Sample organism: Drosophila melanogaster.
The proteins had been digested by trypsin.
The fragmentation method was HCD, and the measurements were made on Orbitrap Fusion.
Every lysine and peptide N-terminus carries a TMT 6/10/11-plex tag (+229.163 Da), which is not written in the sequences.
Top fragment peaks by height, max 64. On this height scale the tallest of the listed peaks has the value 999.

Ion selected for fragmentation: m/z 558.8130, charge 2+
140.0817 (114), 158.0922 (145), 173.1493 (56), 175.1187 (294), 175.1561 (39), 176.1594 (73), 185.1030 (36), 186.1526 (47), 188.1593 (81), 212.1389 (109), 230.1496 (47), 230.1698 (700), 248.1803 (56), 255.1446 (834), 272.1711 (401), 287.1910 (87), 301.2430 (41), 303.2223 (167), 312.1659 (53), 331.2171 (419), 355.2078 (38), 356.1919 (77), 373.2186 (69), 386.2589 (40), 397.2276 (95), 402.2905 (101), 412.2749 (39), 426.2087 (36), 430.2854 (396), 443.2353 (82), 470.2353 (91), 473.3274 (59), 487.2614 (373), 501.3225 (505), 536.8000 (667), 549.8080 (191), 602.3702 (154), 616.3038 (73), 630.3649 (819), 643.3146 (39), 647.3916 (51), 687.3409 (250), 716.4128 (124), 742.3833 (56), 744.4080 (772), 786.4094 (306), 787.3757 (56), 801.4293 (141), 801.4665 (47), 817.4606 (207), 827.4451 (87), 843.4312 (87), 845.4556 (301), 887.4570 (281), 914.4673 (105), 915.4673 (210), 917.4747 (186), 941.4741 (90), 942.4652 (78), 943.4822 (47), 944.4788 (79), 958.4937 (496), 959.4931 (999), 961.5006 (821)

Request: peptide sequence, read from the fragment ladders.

Converting the precursor at m/z 558.8130 (2+) to neutral mass gives 1115.611 Da.

Here is the y series, read from the C-terminus and starting from water plus a proton (19.018):
y1 175.1187: +156.1009 = R
y2 272.1711: +97.0524 = P
y3 373.2186: +101.0475 = T
y4 487.2614: +114.0428 = N
y5 616.3038: +129.0424 = E
y6 687.3409: +71.0371 = A
y7 786.4094: +99.0685 = V
MH+ exceeds the last y ion by 330.21, corresponding to T with the terminal +229.16

Series: b; read from: N-terminus; start: a proton (1.007):
b1 331.2171: +330.2098 = T with the terminal +229.16
b2 430.2854: +99.0683 = V
b3 501.3225: +71.0371 = A
b4 630.3649: +129.0424 = E
b5 744.4080: +114.0431 = N
b6 845.4556: +101.0476 = T
Last b -> MH+ - H2O (whole peptide): 253.15 = a gap, perhaps P + R

Calculated mass 1115.614 Da; matched peptide TVAENTPR.

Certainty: confident
Fragment ions:
* 175.1187 = y1
* 272.1711 = y2
* 373.2186 = y3
* 487.2614 = y4
* 616.3038 = y5
* 687.3409 = y6
* 786.4094 = y7
* 331.2171 = b1
* 430.2854 = b2
* 501.3225 = b3
* 630.3649 = b4
* 744.4080 = b5
* 845.4556 = b6
* 158.0922 = y1-NH3
* 255.1446 = y2-NH3
* 355.2078 = y3-H2O
* 356.1919 = y3-NH3
* 470.2353 = y4-NH3
* 412.2749 = b2-H2O
* 827.4451 = b6-H2O
* 303.2223 = a1
* 402.2905 = a2
* 473.3274 = a3
* 602.3702 = a4
* 716.4128 = a5
* 817.4606 = a6
* 549.8080 = precursor-H2O++
* 230.1698 = tag ion